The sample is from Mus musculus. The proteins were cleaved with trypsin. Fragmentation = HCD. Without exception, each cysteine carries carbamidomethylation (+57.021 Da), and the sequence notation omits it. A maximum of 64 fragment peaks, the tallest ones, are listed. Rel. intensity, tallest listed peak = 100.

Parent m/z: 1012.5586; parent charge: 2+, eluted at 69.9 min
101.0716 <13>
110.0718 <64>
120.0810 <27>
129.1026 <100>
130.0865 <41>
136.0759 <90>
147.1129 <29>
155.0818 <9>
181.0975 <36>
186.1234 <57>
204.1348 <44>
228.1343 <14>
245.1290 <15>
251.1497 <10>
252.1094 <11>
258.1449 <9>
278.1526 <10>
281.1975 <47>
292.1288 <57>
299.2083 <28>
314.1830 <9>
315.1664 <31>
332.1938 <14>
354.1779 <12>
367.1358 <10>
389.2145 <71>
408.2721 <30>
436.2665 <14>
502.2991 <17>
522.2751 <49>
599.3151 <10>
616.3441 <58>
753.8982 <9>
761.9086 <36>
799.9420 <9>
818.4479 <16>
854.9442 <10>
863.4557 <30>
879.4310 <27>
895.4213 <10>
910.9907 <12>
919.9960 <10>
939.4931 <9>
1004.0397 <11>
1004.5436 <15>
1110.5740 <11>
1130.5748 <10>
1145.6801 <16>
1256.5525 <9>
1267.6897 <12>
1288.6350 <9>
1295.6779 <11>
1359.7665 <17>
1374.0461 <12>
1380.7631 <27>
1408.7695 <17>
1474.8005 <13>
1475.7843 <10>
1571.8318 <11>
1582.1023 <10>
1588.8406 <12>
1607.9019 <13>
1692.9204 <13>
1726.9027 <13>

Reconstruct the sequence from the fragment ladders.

Taking the precursor at m/z 1012.5586 with its charge of 2+, we get a neutral mass of 2023.103 Da.

Stepping through the y ions from the C-terminus, beginning from water plus a proton (19.018):
y1 147.1129: +128.0951 = K
y2 204.1348: +57.0219 = G
y3 332.1938: +128.0590 = Q
y4 389.2145: +57.0207 = G
y5 502.2991: +113.0846 = L/I
y6 616.3441: +114.0450 = N
y ion 1145.6801: +529.3360 = residues left unassigned
y ion 1359.7665: +214.0864 = possibly D + V
y ion 1474.8005: +115.0340 = D
y ion 1588.8406: +114.0401 = N
Gap between the last y ion and the whole peptide (MH+): 435.27 = residues left unassigned

b-ion series, N-terminus onward, starting at 1.007 (a proton):
b2 186.1234: +185.1161 = possibly G + K
b3 299.2083: +113.0849 = L/I
b4 436.2665: +137.0582 = H
b ion 879.4310: +443.1645 = residues left unassigned
b ion 1295.6779: +416.2469 = residues left unassigned
b ion 1408.7695: +113.0916 = L/I
b ion 1692.9204: +284.1509 = possibly Q + R
The gap from the last b ion to the whole peptide (MH+, less water) is 313.18, which corresponds to residues left unassigned

Together the steps give <gap 185.1161>LHND<gap 214.0864><gap 416.2469>LNLGQGK, with each open stretch written as its mass. L = Leu or Ile.

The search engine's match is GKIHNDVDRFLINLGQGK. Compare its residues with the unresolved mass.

185.1161 = GK (calculated 185.116)
214.0864 = VD (calculated 214.095)
416.2469 = RFL (calculated 416.254)
The peptide's calculated mass is 2023.096 Da.

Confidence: 99%
Assigned peaks:
- y1-H2O, 129.1026
- y4, 389.2145
- Imm-H, 110.0718
- y6, 616.3441
- b2, 186.1234
- b3-H2O, 281.1975
- y2, 204.1348
- y1-NH3, 130.0865
- b13^2, 761.9086
- y3-NH3, 315.1664
- y15^2, 863.4557
- a4, 408.2721
- y1, 147.1129
- b3, 299.2083
- b8, 879.4310
- Imm-F, 120.0810
- b12, 1408.7695
- y12, 1359.7665
- y5, 502.2991
- b14^2, 818.4479
- y10, 1145.6801
- precursor-NH3^2 iso1, 1004.5436
- internal IN, 228.1343
- y3, 332.1938
- b4, 436.2665
- y13, 1474.8005
- b15, 1692.9204
- Imm-Q, 101.0716
- y14, 1588.8406
- a11, 1267.6897
- b16^2, 910.9907
- b11, 1295.6779
- precursor-NH3^2, 1004.0397
- internal HN, 252.1094
- internal HND, 367.1358
- y6-NH3, 599.3151
- y15-NH3^2, 854.9442
- y16^2, 919.9960
- internal IH, 251.1497
- y3-H2O, 314.1830